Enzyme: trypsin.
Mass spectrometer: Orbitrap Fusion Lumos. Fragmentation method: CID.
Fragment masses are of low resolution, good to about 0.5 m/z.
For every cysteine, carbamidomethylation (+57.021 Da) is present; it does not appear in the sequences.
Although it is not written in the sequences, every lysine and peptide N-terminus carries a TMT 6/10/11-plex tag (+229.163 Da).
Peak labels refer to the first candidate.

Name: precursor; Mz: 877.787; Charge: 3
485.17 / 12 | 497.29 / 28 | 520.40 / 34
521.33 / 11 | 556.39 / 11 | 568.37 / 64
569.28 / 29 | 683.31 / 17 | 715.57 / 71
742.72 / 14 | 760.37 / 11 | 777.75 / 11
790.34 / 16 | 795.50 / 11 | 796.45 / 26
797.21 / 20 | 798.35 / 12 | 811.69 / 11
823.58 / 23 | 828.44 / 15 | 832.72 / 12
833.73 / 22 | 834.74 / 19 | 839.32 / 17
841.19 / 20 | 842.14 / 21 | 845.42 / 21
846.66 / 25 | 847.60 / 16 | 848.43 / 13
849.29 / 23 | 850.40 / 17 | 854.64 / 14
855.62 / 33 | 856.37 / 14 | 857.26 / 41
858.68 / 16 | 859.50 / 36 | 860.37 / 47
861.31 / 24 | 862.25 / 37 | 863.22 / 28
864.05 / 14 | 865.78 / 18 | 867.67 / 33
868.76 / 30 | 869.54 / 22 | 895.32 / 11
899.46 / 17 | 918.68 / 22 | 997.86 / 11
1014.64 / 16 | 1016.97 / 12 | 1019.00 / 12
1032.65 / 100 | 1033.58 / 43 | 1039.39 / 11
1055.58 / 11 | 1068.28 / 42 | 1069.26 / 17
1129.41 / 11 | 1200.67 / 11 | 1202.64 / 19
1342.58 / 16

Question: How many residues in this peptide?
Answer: It has 20 residues.

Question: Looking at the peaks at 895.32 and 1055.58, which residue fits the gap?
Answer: The gap is 160.26, which matches cysteine (C) with carbamidomethylation, residue mass 160.03.

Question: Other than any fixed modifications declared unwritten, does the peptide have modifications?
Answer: Negative.

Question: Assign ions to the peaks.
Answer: 497.29 y4+, 568.37 y5+ +A, 895.32 y8+ +VID, 1055.58 y9+ +C, 1202.64 y10+ +F, 854.64 y14++, 520.40 b7++, 715.57 b10++ +QFD, 1032.65 b15++, 1068.28 b16++ +A, 683.31 y6+ or b4+, 796.45 y7+ or b5+, 918.68 y15++ or b13++, 569.28 y5+ isotope

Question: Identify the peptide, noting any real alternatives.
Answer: RLSPLQDQFDFCVIDAPPQR (confidence 0.99)

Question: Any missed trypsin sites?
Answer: The count is 1, after R1.